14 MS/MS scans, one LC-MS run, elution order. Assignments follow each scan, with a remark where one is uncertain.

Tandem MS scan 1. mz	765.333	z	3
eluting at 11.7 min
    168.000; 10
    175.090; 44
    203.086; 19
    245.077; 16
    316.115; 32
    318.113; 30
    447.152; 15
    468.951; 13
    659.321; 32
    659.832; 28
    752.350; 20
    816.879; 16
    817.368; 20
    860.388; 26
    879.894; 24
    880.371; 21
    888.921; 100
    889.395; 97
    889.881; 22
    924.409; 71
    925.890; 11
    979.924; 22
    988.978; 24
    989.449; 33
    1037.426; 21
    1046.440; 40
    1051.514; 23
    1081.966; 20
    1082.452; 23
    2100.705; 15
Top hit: MADEAGSEADHEGTHSTKRGHA (probable, 90%)
Monoisotopic mass: 2292.9778 Da
Fragment matches:
* 659.321 = y12++
* 752.350 = y14++
* 816.879 = y15++
* 860.388 = y16++
* 888.921 = y17++
* 924.409 = y18++
* 1046.440 = y20++
* 1081.966 = y21++
* 203.086 = b2
* 318.113 = b3
* 447.152 = b4
* 879.894 = y17-H2O++
* 979.924 = y19-H2O++
* 175.090 = a2
* 245.077 = internal-DE
* 316.115 = internal-ADE

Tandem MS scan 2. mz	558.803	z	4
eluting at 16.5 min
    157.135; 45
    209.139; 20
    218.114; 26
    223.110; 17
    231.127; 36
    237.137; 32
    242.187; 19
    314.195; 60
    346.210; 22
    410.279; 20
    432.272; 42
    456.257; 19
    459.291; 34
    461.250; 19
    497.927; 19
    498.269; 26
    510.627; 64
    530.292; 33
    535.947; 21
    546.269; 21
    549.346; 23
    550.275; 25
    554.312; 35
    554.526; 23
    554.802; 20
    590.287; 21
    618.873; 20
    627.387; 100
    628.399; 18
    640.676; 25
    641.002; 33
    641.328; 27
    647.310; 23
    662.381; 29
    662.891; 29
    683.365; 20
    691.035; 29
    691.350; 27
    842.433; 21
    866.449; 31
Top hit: ALKHVSDDMKTHKNPALKAQ (secure, 99%)
Monoisotopic mass: 2231.1845 Da
Fragment matches:
* 218.114 = y2
* 346.210 = y3
* 459.291 = y4
* 627.387 = y6
* 314.195 = y6++
* 554.312 = y10++
* 456.257 = y12+++
* 842.433 = y15++
* 640.676 = y17+++
* 683.365 = y18+++
* 549.346 = b5
* 866.449 = b8
* 497.927 = b13+++
* 535.947 = b14+++
* 432.272 = b4-H2O
* 157.135 = a2
* 209.139 = internal-HV-CO
* 237.137 = internal-HV
* 242.187 = internal-LK
* 410.279 = internal-PALK

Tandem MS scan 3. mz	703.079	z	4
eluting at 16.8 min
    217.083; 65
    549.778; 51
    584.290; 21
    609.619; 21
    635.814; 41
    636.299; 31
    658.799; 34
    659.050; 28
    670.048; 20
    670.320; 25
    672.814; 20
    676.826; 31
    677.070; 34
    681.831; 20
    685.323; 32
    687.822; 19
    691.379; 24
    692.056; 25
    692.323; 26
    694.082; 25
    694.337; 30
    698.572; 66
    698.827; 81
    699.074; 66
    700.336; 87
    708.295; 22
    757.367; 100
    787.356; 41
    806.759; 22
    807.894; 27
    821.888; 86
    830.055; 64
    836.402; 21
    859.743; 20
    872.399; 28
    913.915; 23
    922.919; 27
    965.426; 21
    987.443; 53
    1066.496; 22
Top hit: LPSRRMQNDTAENETTEKEEKSES (probable, 90%)
Monoisotopic mass: 2808.2832 Da
Fragment matches:
* 708.295 = y6
* 836.402 = y7
* 965.426 = y8
* 1066.496 = y9
* 549.778 = b9++
* 635.814 = b11++
* 700.336 = b12++
* 757.367 = b13++
* 821.888 = b14++
* 872.399 = b15++
* 922.919 = b16++
* 987.443 = b17++
* 787.356 = b20+++
* 830.055 = b21+++
* 217.083 = y2-H2O
* 913.915 = b16-H2O++
* 698.572 = precursor-H2O++++
* 698.827 = precursor-NH3++++
* 699.074 = precursor-NH3++++ isotope

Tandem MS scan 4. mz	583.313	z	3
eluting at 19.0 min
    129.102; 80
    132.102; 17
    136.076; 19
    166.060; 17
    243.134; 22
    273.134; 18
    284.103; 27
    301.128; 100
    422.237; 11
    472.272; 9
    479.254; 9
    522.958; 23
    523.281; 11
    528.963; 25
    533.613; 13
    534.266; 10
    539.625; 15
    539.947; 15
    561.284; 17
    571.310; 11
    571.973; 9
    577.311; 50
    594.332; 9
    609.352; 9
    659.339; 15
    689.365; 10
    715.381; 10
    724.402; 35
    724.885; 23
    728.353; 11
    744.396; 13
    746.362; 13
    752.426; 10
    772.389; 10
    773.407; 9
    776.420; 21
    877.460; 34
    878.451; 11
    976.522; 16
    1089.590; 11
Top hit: YHTEKLVTSKGDKEL (secure, 99%)
Monoisotopic mass: 1746.9152 Da
Fragment matches:
* 132.102 = y1
* 561.284 = y5
* 776.420 = y7
* 877.460 = y8
* 976.522 = y9
* 609.352 = y11++
* 724.402 = y13++
* 301.128 = b2
* 772.389 = b6
* 594.332 = b10++
* 744.396 = b13++
* 243.134 = y2-H2O
* 273.134 = a2
* 577.311 = precursor-H2O+++
* 472.272 = internal-TEKL
* 136.076 = imm(Y)

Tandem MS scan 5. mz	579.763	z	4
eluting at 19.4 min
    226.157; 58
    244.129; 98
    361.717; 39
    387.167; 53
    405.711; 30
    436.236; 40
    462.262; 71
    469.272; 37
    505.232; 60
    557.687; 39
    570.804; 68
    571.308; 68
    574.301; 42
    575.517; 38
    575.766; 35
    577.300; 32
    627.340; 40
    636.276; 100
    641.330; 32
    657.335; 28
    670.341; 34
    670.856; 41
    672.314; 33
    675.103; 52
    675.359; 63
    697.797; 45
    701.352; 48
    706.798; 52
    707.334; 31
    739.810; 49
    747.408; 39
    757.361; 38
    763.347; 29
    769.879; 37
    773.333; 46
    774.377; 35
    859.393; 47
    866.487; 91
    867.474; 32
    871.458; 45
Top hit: SQRDLTHSDSESSLHMSDRQ (probable, 90%)
Monoisotopic mass: 2315.0196 Da
Fragment matches:
* 505.232 = y4
* 636.276 = y5
* 773.333 = y6
* 387.167 = y6++
* 739.810 = y13++
* 701.352 = b6
* 706.798 = b13-H2O++
* 763.347 = b14-H2O++

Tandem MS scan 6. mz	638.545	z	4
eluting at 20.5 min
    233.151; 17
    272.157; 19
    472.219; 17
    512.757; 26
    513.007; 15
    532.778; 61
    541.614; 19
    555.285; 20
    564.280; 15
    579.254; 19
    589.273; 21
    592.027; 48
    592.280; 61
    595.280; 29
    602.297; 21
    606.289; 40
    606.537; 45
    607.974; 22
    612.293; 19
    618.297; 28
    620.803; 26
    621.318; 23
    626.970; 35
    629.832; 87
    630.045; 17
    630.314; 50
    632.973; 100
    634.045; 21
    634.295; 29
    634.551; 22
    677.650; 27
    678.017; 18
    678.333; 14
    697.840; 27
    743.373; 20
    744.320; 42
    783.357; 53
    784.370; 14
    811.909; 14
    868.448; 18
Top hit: GEGMEPERRDSQDGSSYRRPLE (uncertain, 60%) / something unlisted (uncertain, 40%)
Fragment matches:
* 532.778 = y9++
* 697.840 = y12++
* 607.974 = y15+++
* 579.254 = b10++
* 744.320 = b13++
* 634.045 = precursor-H2O++++
* 634.295 = precursor-NH3++++
* 634.551 = precursor-NH3++++ isotope

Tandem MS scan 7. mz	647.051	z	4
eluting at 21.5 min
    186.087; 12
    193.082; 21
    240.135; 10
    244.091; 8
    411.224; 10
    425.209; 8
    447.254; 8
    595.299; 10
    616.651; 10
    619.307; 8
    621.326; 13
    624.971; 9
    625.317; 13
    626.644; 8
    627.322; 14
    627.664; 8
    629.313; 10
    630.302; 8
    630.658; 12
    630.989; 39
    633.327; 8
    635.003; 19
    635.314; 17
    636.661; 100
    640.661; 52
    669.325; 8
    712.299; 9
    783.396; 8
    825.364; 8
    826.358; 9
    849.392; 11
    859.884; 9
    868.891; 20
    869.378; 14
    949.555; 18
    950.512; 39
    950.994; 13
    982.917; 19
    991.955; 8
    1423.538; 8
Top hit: GQKPPLSTENSHEDESPMKNVSSS (uncertain, 60%) / something unlisted (uncertain, 40%)
Fragment matches:
* 193.082 = y2
* 621.326 = y6
* 425.209 = y8++
* 186.087 = b2
* 825.364 = b15++
* 868.891 = b16++
* 982.917 = b18++
* 630.302 = b12-NH3++
* 859.884 = b16-H2O++

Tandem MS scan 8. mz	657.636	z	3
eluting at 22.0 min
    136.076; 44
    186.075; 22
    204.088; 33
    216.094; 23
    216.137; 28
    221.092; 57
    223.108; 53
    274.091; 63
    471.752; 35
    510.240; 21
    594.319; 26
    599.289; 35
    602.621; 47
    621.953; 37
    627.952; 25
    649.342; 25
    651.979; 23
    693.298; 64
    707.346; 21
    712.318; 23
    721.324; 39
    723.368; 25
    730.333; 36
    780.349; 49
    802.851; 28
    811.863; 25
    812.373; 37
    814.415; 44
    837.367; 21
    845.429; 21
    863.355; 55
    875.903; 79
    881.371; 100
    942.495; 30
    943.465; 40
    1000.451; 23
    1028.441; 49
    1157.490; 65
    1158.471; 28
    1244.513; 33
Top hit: SYNRGDSTFESKSYKMA (secure, 99%)
Monoisotopic mass: 1969.8840 Da
Fragment matches:
* 221.092 = y2
* 599.289 = y5
* 814.415 = y7
* 943.465 = y8
* 693.298 = b6
* 881.371 = b8
* 1028.441 = b9
* 1157.490 = b10
* 1244.513 = b11
* 730.333 = b13++
* 811.863 = b14++
* 875.903 = b15++
* 863.355 = b8-H2O
* 721.324 = b13-H2O++
* 802.851 = b14-H2O++
* 223.108 = a2
* 1000.451 = a9
* 216.137 = internal-SK
* 510.240 = internal-SYKM
* 136.076 = imm(Y)

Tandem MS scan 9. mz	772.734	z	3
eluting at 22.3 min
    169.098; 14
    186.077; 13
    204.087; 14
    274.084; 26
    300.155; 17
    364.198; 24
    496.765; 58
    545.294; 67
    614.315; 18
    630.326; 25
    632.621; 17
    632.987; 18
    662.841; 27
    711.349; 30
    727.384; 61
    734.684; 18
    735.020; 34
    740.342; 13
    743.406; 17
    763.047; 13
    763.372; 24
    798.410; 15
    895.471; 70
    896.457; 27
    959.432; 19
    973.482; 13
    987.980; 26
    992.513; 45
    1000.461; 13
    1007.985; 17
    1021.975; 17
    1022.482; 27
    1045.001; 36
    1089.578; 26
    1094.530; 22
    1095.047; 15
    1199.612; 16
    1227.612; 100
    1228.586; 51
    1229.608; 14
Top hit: KVNPFRPGDSEPPPAPGAQRAQ (probable, 90%)
Monoisotopic mass: 2315.1771 Da
Fragment matches:
* 630.326 = y6
* 727.384 = y7
* 364.198 = y7++
* 798.410 = y8
* 895.471 = y9
* 992.513 = y10
* 496.765 = y10++
* 1089.578 = y11
* 545.294 = y11++
* 987.980 = y19++
* 1045.001 = y20++
* 1094.530 = y21++
* 1227.612 = b11
* 614.315 = b11++
* 662.841 = b12++
* 711.349 = b13++
* 1199.612 = a11
* 169.098 = internal-PA

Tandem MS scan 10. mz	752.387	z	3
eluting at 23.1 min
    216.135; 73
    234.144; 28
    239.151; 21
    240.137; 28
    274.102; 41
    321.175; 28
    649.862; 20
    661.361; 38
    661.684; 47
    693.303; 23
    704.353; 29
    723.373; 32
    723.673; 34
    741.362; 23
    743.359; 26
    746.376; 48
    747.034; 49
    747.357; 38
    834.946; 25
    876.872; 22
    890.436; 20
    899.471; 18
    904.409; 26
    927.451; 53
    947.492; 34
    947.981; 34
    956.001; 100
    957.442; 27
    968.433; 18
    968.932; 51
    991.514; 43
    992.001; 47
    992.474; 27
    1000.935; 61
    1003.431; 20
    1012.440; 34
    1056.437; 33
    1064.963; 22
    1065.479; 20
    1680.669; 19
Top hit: SGEAGGGAGLAEAPRASERGVRLS (uncertain, 60%) / something unlisted (uncertain, 40%)
Fragment matches:
* 649.862 = y12++
* 834.946 = y16++
* 956.001 = y20++
* 991.514 = y21++
* 723.373 = y23+++
* 274.102 = b3
* 957.442 = b12
* 947.492 = y20-NH3++
* 746.376 = precursor-H2O+++

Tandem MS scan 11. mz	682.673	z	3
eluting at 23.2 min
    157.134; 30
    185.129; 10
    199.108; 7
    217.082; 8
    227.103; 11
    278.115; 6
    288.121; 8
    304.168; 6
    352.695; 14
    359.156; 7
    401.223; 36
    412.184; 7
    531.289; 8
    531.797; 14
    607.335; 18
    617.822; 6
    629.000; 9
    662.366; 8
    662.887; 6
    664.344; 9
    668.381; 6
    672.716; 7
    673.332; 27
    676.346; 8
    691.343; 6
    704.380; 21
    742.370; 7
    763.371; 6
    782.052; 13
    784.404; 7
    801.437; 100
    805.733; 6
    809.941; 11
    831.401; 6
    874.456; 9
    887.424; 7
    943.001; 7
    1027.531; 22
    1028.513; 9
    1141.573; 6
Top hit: AISEAAAQYNPEPPPPRTH (probable, 90%)
Monoisotopic mass: 2044.9967 Da
Fragment matches:
* 607.335 = y5
* 304.168 = y5++
* 704.380 = y6
* 352.695 = y6++
* 801.437 = y7
* 401.223 = y7++
* 1027.531 = y9
* 1141.573 = y10
* 185.129 = b2
* 742.370 = b8
* 784.404 = y7-NH3
* 887.424 = b9-H2O
* 157.134 = a2
* 199.108 = internal-PE-CO
* 217.082 = internal-SE
* 227.103 = internal-PE
* 278.115 = internal-YN
* 288.121 = internal-SEA
* 359.156 = internal-SEAA

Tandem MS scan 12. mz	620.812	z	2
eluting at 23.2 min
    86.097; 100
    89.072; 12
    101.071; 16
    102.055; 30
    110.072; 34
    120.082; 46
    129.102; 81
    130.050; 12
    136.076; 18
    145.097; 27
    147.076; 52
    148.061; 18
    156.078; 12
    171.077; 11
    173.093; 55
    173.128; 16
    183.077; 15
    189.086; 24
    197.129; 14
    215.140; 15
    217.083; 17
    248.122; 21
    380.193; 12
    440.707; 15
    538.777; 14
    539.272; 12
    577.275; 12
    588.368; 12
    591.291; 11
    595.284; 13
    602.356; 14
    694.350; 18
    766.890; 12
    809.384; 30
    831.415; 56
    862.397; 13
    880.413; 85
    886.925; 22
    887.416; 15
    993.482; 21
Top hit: EIHSQVDAITAG (secure, 99%)
Monoisotopic mass: 1239.6095 Da
Fragment matches:
* 147.076 = y2
* 248.122 = y3
* 380.193 = b3
* 595.284 = b5
* 694.350 = b6
* 809.384 = b7
* 880.413 = b8
* 440.707 = b8++
* 993.482 = b9
* 577.275 = b5-H2O
* 862.397 = b8-H2O
* 538.777 = b10-H2O++
* 539.272 = b10-NH3++
* 102.055 = a1
* 215.140 = a2
* 145.097 = internal-TA-CO
* 173.093 = internal-TA
* 86.097 = imm(L/I)
* 101.071 = imm(Q)
* 110.072 = imm(H)

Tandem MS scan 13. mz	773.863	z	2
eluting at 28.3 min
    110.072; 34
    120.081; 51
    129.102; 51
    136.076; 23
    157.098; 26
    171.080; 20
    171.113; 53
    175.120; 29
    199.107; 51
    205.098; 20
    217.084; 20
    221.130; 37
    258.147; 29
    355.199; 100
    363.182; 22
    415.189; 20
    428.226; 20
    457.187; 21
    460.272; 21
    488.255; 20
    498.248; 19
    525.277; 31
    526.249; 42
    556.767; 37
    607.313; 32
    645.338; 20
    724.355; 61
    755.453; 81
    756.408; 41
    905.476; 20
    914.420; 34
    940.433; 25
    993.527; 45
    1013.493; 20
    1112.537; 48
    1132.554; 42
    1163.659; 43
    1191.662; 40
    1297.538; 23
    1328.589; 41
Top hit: TDPTPQHYPSFGVT (probable, 90%)
Monoisotopic mass: 1545.7100 Da
Fragment matches:
* 607.313 = y6
* 1132.554 = y10
* 217.084 = b2
* 415.189 = b4
* 940.433 = b8
* 1328.589 = b12
* 258.147 = y3-H2O
* 363.182 = internal-PQH
* 488.255 = internal-PSFGV
* 526.249 = internal-PQHY
* 110.072 = imm(H)
* 120.081 = imm(F)
* 136.076 = imm(Y)

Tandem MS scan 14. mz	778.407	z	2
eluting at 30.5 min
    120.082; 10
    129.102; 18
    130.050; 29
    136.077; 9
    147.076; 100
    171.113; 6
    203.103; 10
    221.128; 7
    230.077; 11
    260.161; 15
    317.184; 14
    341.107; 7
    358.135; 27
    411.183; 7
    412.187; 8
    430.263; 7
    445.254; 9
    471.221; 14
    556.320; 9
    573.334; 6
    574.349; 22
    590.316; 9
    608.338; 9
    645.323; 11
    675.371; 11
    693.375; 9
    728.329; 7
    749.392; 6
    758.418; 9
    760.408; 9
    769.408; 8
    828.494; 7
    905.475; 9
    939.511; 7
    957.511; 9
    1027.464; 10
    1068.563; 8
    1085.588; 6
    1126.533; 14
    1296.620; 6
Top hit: DNQLQEGKNVIGLQ (secure, 99%)
Monoisotopic mass: 1554.8002 Da
Fragment matches:
* 147.076 = y1
* 260.161 = y2
* 317.184 = y3
* 430.263 = y4
* 828.494 = y8
* 1085.588 = y10
* 230.077 = b2
* 358.135 = b3
* 471.221 = b4
* 728.329 = b6
* 1027.464 = b9
* 1126.533 = b10
* 130.050 = y1-NH3
* 939.511 = y9-H2O
* 1068.563 = y10-NH3
* 341.107 = b3-NH3
* 769.408 = precursor-H2O++
* 171.113 = internal-IG

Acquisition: The sample was sourced from Homo sapiens. Serum mixed with guanidine hydrochloride; peptides separated from proteins by 10 kDa ultrafiltration; desalted on C18 SPE; nano-LC-MS/MS on Q Exactive HF, label-free. Enzyme: none (no digestion step). Acquisition instrument: Q Exactive HF.